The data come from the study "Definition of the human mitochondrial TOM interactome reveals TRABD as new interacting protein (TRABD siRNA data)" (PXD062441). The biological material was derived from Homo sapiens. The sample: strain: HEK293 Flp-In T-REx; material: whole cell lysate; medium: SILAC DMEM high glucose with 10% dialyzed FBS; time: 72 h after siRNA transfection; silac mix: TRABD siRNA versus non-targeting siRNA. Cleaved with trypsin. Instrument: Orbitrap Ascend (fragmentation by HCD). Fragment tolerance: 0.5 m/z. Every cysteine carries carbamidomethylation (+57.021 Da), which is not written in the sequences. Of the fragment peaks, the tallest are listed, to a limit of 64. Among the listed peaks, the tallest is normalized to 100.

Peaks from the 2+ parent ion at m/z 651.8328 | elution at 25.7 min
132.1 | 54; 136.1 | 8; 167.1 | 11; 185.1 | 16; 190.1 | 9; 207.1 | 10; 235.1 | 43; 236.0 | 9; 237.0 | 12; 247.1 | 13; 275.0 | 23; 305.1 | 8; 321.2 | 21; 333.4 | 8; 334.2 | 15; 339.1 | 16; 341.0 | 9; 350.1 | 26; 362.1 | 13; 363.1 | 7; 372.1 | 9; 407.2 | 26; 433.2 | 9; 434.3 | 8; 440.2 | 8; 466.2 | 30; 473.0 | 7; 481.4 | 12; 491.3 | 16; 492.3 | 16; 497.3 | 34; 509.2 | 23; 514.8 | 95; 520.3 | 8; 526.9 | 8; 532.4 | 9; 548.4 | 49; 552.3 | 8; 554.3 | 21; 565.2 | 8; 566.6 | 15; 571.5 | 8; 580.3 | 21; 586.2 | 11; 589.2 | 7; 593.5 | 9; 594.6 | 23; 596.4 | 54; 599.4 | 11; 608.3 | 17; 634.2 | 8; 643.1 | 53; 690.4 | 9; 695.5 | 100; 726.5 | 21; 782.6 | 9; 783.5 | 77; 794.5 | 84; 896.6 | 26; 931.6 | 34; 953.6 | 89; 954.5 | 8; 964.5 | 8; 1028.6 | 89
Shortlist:
* NCPHVVVGTPGR[+10.0083] 0.99
Modified residues: a heavy SILAC label on R12 | Error: -2.1 ppm | Share of listed intensity explained: 52% | Bond coverage: 9 of 11 | Source protein: ATP-dependent RNA helicase DDX39A (DDX39A, O00148) | Location: 163-174 | Neutral mass: 1301.651 Da
Explained peaks: y1-H2O 167.1 | y1 185.1 | a2 247.1 | b2 275.0 | y3-H2O 321.2 | y3 339.1 | b3 372.1 | y4 440.2 | y9(2+) 466.2 | b4-H2O 491.3 | b4-NH3 492.3 | y5 497.3 | b4 509.2 | y10(2+) 514.8 | a5 580.3 | y6 596.4 | b5 608.3 | precursor-H2O(2+) 643.1 | b6-NH3 690.4 | y7 695.5 | y8 794.5 | y9 931.6 | b9 964.5 | y10 1028.6